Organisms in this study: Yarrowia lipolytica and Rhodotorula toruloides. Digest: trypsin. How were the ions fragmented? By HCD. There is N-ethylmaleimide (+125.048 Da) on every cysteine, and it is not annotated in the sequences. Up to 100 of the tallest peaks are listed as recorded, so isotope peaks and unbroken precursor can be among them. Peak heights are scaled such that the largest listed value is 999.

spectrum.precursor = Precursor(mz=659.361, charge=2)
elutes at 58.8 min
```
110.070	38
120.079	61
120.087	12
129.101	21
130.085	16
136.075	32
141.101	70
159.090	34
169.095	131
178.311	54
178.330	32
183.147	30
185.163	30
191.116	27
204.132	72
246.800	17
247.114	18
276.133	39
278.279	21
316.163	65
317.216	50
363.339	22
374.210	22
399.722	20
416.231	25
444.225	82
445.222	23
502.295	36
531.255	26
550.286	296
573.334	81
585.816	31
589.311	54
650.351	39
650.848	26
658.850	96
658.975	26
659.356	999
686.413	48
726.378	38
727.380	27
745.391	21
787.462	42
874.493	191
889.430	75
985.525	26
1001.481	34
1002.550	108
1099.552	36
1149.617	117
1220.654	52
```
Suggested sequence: PAFQSTIANAIGK
Reliability: near certain
Modified residues: none
Formula: C59H96N16O18
Calculated mass: 1316.7089 Da
Backbone bonds with an ion: 10 of 12
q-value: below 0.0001
Neutral mass: 1316.707 Da
Cleavage: one end was not made by the enzyme
Residues the ladder does not order: N9-A10, G12-K13
Identified fragments: immonium F (120.08), y1-18 (129.10), y1-17 (130.09), a2 (141.10), b2 (169.10), y2 (204.13), FQ internal (276.13), b3 (316.16), y3 (317.22), b4 (444.23), y5 (502.30), b5 (531.26), y6 (573.33), parent-18^2+ (650.35), parent-18^2+ M+1 (650.85), parent^2+ (659.36), y7 (686.41), y8 (787.46), y9 (874.49), y10-17 (985.53), y10 (1002.55), y11 (1149.62), y12 (1220.65)